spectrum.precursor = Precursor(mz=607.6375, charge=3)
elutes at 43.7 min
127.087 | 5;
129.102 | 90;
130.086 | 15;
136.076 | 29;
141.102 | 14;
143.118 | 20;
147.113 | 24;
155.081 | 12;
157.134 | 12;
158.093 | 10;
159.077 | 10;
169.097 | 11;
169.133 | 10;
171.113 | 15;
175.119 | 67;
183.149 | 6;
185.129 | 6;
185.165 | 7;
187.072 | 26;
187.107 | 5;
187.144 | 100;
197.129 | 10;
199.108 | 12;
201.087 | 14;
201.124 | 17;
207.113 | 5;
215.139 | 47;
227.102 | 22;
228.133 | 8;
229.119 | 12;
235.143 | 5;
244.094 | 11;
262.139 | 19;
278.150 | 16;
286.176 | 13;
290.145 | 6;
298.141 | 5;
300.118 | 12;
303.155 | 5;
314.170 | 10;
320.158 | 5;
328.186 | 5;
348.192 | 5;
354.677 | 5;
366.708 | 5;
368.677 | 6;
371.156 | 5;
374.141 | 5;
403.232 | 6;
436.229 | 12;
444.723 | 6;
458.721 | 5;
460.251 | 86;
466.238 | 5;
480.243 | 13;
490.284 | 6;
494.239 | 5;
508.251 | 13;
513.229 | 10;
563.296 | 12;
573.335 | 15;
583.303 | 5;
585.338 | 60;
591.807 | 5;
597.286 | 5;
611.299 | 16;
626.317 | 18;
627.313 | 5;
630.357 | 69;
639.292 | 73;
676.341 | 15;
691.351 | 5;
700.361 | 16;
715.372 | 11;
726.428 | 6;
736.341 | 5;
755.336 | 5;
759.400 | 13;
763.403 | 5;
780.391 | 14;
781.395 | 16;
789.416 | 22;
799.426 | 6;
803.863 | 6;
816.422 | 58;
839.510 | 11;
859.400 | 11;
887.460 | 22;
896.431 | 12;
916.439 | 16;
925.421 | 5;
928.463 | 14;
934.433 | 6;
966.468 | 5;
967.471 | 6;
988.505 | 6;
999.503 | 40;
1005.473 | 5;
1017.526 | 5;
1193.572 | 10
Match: ALEHGMPPTAGEGIGIDR (99%)
PTMs: none | Chemical formula: C77H125N23O26S | Matched intensity: 36% | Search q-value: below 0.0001 | From protein: Lysine--tRNA ligase (lysS, Q1D380) | Position in protein: 475-492 | Order not fixed by the main ion series: A1-L2, H4-G5
Assigned peaks: 175.119 y1 | 290.145 y2 | 403.232 y3 | 460.251 y4 | 573.335 y5 | 630.357 y6 | 759.400 y7 | 816.422 y8 | 887.460 y9 | 988.505 y10 | 591.807 y12++ | 185.129 b2 | 314.170 b3 | 508.251 b5 | 639.292 b6 | 736.341 b7 | 368.677 b7++ | 1005.473 b10 | 158.093 y1-NH3 | 583.303 y12-NH3++ | 916.439 b9-H2O | 458.721 b9-H2O++ | 494.239 b10-H2O++ | 157.134 a2 | 286.176 a3 | 611.299 a6 | 228.133 internal GIG | 244.094 internal GEG | 513.229 internal PTAGEG

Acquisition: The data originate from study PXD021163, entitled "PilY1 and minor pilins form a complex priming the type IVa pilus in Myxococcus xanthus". Organism: Myxococcus xanthus DK 1622. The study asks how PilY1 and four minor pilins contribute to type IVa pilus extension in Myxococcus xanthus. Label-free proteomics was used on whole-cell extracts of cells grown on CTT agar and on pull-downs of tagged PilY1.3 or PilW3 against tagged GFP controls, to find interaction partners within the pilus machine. Sample details: strain: DK1622 derivative. Digest: trypsin. The mass spectrometer was Q Exactive.